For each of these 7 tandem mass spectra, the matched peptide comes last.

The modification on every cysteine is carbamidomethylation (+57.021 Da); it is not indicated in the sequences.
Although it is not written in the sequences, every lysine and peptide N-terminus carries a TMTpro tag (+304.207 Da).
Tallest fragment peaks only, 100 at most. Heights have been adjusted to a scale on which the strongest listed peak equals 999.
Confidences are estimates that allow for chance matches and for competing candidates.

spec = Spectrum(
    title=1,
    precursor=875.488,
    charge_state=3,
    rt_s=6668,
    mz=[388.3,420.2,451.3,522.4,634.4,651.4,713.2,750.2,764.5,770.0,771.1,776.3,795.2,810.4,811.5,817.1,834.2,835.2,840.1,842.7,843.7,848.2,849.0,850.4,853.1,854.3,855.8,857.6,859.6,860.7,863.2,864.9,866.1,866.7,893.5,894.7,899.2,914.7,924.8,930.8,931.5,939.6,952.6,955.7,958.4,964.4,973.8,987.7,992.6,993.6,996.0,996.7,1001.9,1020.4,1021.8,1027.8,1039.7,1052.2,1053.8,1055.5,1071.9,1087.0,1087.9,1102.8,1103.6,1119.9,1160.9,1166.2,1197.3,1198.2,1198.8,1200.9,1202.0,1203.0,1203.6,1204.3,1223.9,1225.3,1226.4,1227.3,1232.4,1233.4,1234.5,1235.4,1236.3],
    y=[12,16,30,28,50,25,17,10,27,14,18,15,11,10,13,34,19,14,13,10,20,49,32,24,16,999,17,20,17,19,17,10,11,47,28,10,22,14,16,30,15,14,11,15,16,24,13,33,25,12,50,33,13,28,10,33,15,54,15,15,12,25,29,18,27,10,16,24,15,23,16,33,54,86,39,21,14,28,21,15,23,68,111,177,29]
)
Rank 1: DVDAAYM[+15.9949]NKVELEAK
Confidence in the match: almost certain, 99%
Molecular formula: C97[13C]21H193N21[15N]6O36S | Theoretical neutral mass: 2623.4349 Da | Residues whose order the peaks leave open: D1-D3, A4-K9
Assignments: {"451.3": "y1", "522.4": "y2", "651.4": "y3", "764.5": "y4", "817.1": "b9(2+)", "866.7": "b10(2+)", "893.5": "y5", "894.7": "y5 isotope", "992.6": "y6", "993.6": "y6 isotope", "996.0": "y12(2+)", "1052.2": "b13(2+)"}

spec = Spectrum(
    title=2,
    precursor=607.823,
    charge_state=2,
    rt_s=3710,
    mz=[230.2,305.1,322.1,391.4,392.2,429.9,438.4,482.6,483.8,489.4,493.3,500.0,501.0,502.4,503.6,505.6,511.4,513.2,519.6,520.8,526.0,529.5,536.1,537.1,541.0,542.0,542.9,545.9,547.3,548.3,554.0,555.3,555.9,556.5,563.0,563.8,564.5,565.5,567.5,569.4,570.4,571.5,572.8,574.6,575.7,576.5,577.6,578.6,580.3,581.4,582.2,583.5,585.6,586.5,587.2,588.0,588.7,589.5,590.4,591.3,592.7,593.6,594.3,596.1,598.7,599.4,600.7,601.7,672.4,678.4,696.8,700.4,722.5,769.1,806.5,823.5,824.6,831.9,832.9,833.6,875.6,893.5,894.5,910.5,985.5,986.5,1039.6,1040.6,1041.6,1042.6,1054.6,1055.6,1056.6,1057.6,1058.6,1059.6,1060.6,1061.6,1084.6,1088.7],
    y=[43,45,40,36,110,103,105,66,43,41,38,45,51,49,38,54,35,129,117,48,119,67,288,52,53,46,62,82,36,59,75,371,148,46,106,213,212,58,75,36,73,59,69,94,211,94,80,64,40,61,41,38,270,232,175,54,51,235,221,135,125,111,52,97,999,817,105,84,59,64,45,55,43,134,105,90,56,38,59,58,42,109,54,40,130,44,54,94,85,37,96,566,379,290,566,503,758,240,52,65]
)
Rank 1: STANQSFR
Confidence in the match: almost certain, 98%
Molecular formula: C45[13C]7H84N14[15N]2O17 | Theoretical neutral mass: 1213.6376 Da | Residues whose order the peaks leave open: none
Assignments: {"322.1": "y2", "392.2": "b1", "493.3": "b2", "536.1": "a3", "564.5": "b3", "565.5": "b3 isotope", "598.7": "p-H2O(2+)", "678.4": "b4", "722.5": "y6", "806.5": "b5", "823.5": "y7", "824.6": "y7 isotope", "875.6": "b6-H2O", "893.5": "b6", "894.5": "b6 isotope", "1040.6": "b7"}

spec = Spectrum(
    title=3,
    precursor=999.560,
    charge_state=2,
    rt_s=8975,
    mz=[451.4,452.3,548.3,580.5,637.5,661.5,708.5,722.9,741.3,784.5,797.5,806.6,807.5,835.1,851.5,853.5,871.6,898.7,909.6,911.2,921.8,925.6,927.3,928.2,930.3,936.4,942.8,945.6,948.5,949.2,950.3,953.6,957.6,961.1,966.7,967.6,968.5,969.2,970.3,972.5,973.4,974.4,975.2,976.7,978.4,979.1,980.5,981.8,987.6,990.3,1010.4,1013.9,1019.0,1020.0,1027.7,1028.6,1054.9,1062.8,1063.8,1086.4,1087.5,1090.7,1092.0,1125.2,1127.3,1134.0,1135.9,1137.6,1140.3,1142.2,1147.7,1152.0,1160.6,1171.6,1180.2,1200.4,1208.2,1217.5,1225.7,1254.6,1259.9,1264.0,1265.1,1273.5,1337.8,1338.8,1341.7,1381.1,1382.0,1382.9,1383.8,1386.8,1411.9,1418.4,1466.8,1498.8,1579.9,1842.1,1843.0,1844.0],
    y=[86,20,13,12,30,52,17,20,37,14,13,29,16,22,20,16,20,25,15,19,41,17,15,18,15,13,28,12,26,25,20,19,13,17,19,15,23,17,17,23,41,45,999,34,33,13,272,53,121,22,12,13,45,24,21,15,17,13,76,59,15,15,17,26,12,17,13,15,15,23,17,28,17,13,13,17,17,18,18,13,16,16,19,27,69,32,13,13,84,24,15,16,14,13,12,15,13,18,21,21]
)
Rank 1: NLEPLFETYLSVLR
Confidence in the match: highly likely, 90%
Molecular formula: C87[13C]7H149N19[15N]2O26 | Theoretical neutral mass: 1997.1158 Da | Residues whose order the peaks leave open: N1-E3, P4-F6, T8-R14
Assignments: {"661.5": "b3", "741.3": "b4-NH3", "851.5": "y7", "980.5": "y8", "1337.8": "y11", "1338.8": "y11 isotope"}

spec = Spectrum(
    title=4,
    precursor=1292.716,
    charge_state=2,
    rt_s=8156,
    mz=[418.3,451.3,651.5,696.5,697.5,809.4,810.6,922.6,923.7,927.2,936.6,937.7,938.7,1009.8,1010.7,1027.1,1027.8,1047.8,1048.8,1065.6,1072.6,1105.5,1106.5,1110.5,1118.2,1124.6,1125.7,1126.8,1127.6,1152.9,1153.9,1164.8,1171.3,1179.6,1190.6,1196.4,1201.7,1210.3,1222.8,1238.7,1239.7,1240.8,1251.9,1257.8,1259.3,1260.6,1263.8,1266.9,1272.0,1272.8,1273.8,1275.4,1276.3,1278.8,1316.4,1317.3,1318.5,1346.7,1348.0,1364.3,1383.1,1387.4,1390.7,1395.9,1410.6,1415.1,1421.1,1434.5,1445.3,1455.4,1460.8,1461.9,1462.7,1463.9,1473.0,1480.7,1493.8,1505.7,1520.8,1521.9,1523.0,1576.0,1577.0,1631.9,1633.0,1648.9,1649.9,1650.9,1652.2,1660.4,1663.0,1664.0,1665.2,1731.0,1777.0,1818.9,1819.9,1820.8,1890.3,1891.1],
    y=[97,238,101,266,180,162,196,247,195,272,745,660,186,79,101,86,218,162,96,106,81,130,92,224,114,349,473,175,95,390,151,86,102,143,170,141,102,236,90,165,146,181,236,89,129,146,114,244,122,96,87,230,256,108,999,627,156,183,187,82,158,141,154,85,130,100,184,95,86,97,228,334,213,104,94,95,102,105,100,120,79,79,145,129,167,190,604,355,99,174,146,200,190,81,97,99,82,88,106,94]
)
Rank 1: IYDILSDNGPQQPSTTVK
Confidence in the match: almost certain, 99%
Molecular formula: C102[13C]14H188N24[15N]4O37 | Theoretical neutral mass: 2583.4041 Da | Residues whose order the peaks leave open: Y2-D3, G9-Q11, P13-T15, T16-V17
Assignments: {"418.3": "b1", "451.3": "y1", "651.5": "y3", "696.5": "b3", "809.4": "b4", "922.6": "b5", "936.6": "y6", "1009.8": "b6", "1124.6": "b7", "1238.7": "b8", "1239.7": "b8 isotope", "1346.7": "y10", "1460.8": "y11", "1520.8": "b11", "1576.0": "y12", "1631.9": "b12-NH3", "1648.9": "b12"}

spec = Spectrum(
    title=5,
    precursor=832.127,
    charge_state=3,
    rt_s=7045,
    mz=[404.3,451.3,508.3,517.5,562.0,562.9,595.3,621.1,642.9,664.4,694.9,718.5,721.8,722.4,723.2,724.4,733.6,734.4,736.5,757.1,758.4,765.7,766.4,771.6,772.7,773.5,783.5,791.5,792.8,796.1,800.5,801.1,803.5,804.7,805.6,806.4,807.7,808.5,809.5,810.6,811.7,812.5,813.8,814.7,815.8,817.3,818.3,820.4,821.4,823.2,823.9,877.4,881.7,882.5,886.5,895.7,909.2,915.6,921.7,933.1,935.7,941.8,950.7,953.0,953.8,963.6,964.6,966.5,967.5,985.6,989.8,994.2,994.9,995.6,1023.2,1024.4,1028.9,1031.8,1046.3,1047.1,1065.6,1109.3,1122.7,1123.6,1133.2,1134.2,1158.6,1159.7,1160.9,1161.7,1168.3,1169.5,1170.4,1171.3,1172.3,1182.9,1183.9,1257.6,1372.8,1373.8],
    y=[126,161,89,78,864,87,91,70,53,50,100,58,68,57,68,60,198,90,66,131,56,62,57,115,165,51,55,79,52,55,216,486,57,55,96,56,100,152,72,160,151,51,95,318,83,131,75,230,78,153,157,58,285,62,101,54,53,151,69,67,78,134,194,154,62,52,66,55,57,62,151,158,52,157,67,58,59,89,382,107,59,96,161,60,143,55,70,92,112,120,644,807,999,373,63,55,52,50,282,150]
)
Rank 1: VITDVYYVDGTEVERK
Confidence in the match: almost certain, 99%
Molecular formula: C100[13C]14H182N22[15N]4O35 | Theoretical neutral mass: 2493.3612 Da | Residues whose order the peaks leave open: T3-D4, V5-Y6, V8-D9, E12-V13, E14-R15
Assignments: {"404.3": "b1", "451.3": "y1", "517.5": "b2", "562.0": "y7(2+)", "718.5": "y3-H2O", "733.6": "b4", "734.4": "b4 isotope", "736.5": "y3", "757.1": "b11-H2O(2+)", "881.7": "y12(2+)", "964.6": "y5", "989.8": "y14(2+)", "995.6": "b6", "1046.3": "y15(2+)", "1065.6": "y6", "1122.7": "y7", "1123.6": "y7 isotope", "1158.6": "b7", "1372.8": "b9", "1373.8": "b9 isotope"}

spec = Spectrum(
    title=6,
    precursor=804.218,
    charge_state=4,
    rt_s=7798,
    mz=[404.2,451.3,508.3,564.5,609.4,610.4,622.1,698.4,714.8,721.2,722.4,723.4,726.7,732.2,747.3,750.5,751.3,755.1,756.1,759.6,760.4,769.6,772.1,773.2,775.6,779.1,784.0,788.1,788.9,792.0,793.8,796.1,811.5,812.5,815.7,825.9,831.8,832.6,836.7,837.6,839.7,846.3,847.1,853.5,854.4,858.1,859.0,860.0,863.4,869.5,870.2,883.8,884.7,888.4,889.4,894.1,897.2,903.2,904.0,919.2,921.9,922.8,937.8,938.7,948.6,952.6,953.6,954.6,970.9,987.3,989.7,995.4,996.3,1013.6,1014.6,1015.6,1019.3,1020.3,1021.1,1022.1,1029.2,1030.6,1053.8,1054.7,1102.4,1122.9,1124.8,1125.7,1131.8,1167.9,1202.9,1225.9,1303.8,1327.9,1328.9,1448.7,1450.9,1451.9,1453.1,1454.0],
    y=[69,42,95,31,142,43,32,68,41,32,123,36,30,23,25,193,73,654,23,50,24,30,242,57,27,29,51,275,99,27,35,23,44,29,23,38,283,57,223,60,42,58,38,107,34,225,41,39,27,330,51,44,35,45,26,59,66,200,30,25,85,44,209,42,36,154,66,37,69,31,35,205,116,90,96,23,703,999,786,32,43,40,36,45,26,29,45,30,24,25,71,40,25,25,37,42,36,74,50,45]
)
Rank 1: VFFLPSKDGDKDVMITGK
Confidence in the match: almost certain, 99%
Molecular formula: C123[13C]28H245N25[15N]8O39S | Theoretical neutral mass: 3212.8625 Da | Residues whose order the peaks leave open: P5-S6, G9-D10, K11-D12
Assignments: {"404.2": "b1", "451.3": "y1", "508.3": "y2", "609.4": "y3", "610.4": "y3 isotope", "698.4": "b3", "722.4": "y4", "723.4": "y4 isotope", "750.5": "y8(2+)", "755.1": "b12(3+)", "772.1": "b8(2+)", "788.1": "b13(3+)", "811.5": "b4", "812.5": "b4 isotope", "831.8": "b14(3+)", "836.7": "y10(2+)", "853.5": "y5", "854.4": "y5 isotope", "858.1": "b10(2+)", "869.5": "b15(3+)", "894.1": "y11(2+)", "903.2": "b16(3+)", "921.9": "b17(3+)", "937.8": "y17(3+)", "952.6": "y6", "953.6": "y6 isotope", "995.4": "b6", "996.3": "b6 isotope"}

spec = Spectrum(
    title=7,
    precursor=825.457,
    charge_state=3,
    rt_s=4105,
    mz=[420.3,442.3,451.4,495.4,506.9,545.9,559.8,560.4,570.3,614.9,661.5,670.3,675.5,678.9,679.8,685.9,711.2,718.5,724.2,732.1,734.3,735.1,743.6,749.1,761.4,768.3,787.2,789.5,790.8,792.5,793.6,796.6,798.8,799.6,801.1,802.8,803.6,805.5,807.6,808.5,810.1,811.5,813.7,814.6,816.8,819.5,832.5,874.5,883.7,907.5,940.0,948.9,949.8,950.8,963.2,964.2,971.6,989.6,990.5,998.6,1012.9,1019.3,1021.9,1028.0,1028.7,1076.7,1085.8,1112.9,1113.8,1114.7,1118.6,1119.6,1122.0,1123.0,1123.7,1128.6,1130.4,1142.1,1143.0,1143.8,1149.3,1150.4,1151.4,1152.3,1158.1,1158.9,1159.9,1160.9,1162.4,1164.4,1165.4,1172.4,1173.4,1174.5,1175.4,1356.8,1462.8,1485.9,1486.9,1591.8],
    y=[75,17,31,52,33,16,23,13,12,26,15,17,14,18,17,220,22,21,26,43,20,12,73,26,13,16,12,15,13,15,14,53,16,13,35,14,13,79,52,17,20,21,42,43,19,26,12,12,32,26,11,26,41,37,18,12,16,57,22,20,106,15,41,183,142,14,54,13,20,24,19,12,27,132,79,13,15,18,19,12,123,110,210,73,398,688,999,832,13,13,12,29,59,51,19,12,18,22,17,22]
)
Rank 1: DLQGRDEQSEEKK
Confidence in the match: highly likely, 90%
Molecular formula: C86[13C]21H179N23[15N]6O36 | Theoretical neutral mass: 2473.3594 Da | Residues whose order the peaks leave open: L2-Q3, Q8-E10
Assignments: {"420.3": "b1", "451.4": "y1", "495.4": "b6(2+)", "506.9": "y3(2+)", "559.8": "b7(2+)", "685.9": "y12(3+)", "718.5": "b4", "732.1": "b10(2+)", "743.6": "y7(2+)", "796.6": "b11(2+)", "801.1": "y8(2+)", "883.7": "y2", "907.5": "y10(2+)", "989.6": "b6", "990.5": "b6 isotope", "1012.9": "y3 or b12(2+)", "1028.0": "y12(2+)", "1123.7": "y4-H2O", "1485.9": "y7", "1486.9": "y7 isotope", "1591.8": "b11"}

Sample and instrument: The sample was sourced from Homo sapiens. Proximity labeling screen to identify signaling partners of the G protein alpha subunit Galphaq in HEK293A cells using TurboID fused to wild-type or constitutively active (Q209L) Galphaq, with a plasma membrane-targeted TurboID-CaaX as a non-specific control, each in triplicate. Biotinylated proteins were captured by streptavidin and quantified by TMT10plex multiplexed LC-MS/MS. Experimental condition: strain: HEK293A; material: cells; extract: streptavidin pulldown of biotinylated proteins; multiplexed conditions: Galphaq(Q209L)-TurboID, Galphaq(wild type)-TurboID, TurboID-CaaX control. Proteins were digested with trypsin. Tandem mass spectra were obtained on Orbitrap Fusion by means of CID fragmentation. The fragment scans are low resolution (about ±0.5 m/z).